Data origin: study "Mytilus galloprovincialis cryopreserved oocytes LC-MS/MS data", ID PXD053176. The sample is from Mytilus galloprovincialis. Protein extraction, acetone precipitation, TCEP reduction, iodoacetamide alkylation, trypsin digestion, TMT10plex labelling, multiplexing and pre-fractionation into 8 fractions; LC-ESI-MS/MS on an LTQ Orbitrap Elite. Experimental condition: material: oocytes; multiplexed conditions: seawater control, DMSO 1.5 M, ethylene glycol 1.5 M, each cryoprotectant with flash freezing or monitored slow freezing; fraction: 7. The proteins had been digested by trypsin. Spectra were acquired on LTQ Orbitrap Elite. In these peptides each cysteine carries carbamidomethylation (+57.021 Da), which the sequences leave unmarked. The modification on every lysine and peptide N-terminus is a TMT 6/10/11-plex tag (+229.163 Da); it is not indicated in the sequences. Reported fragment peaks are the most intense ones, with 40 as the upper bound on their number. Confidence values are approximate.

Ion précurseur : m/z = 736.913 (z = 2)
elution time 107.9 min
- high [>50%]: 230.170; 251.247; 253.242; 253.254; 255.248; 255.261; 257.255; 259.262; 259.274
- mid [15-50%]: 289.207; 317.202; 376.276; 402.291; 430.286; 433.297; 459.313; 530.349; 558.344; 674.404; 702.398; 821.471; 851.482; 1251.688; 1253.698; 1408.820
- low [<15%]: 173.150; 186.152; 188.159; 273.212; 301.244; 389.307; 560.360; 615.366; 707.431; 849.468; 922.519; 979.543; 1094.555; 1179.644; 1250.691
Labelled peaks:
- y1 +K, 376.276
- b1 +S, 317.202
- b2 +L, 430.286
- b3 +Q, 558.344
- b4 +G, 615.366
- b5 +S, 702.398
- b6 +F, 849.468
- y2-CH4SO, 459.313
- y3-CH4SO, 560.360
- y4-CH4SO, 707.431
- y6-CH4SO, 851.482
- y7-CH4SO, 979.543
- a1, 289.207
- a2, 402.291
- a3, 530.349
- a5, 674.404
- a6, 821.471
- cleaved tag, 230.170
Sequences that fit:
- SLQGSFTM(ox)K - near certain, 99%
Mods: oxidation on M8
Matched intensity: 34%
Backbone bonds with an ion: 7 of 8
Neutral mass: 1471.811 Da
Residues whose order the peaks leave open: T7-M8